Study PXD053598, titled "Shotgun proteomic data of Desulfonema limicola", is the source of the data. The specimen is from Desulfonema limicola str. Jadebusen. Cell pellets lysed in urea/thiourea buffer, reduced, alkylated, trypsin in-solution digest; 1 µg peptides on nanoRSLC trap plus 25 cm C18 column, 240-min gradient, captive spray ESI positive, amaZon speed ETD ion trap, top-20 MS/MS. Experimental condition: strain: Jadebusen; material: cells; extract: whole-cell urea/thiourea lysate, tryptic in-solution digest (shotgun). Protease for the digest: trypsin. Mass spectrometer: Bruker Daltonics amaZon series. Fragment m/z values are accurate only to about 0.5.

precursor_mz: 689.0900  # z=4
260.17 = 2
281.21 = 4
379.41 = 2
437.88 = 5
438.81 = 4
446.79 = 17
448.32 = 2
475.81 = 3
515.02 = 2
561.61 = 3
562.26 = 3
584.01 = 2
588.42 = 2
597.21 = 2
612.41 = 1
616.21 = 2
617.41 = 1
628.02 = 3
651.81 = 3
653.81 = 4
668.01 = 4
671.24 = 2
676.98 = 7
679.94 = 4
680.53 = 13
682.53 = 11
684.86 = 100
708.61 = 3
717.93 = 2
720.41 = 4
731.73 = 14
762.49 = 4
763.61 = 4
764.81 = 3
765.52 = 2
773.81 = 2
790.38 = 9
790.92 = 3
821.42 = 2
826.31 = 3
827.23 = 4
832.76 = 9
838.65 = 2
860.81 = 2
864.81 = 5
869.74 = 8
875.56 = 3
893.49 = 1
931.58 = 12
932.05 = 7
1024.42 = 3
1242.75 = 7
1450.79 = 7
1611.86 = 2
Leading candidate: MKHETPLLNQLESGPWPSFVSDLK
Conf.: confident, 99%
Modifications: none
Chemical formula: C125H193N31O37S
Theoretical neutral mass: 2752.3894 Da
Mass error: -21.2 ppm
Cleavages seen: 5 of 23
Protein: Sulfite reductase, dissimilatory-type, subunit alpha (dsrA, A0A975GFS2)
Neutral mass: 2752.331 Da
Order taken from the database: M1-L8, N9-G14, P15-W16, P17-F19, V20-L23
What each peak is:
260.17 = 2 (?)
281.21 = 4 (y(5)++)
379.41 = 2 (?)
437.88 = 5 (?)
438.81 = 4 (?)
446.79 = 17 (y(8)++)
448.32 = 2 (?)
475.81 = 3 (b(8)++)
515.02 = 2 (?)
561.61 = 3 (?)
562.26 = 3 (?)
584.01 = 2 (?)
588.42 = 2 (y(10)++)
597.21 = 2 (?)
612.41 = 1 (?)
616.21 = 2 (?)
617.41 = 1 (?)
628.02 = 3 (?)
651.81 = 3 (?)
653.81 = 4 (?)
668.01 = 4 (?)
671.24 = 2 (?)
676.98 = 7 (?)
679.94 = 4 (?)
680.53 = 13 (?)
682.53 = 11 (?)
684.86 = 100 (parent-H2O++++)
708.61 = 3 (?)
717.93 = 2 (?)
720.41 = 4 (?)
731.73 = 14 (b(19)+++)
762.49 = 4 (?)
763.61 = 4 (?)
764.81 = 3 (?)
765.52 = 2 (?)
773.81 = 2 (?)
790.38 = 9 (b(14)++)
790.92 = 3 (?)
821.42 = 2 (?)
826.31 = 3 (?)
827.23 = 4 (?)
832.76 = 9 (?)
838.65 = 2 (?)
860.81 = 2 (?)
864.81 = 5 (?)
869.74 = 8 (b(23)+++)
875.56 = 3 (?)
893.49 = 1 (?)
931.58 = 12 (b(16)++)
932.05 = 7 (?)
1024.42 = 3 (?)
1242.75 = 7 (?)
1450.79 = 7 (?)
1611.86 = 2 (?)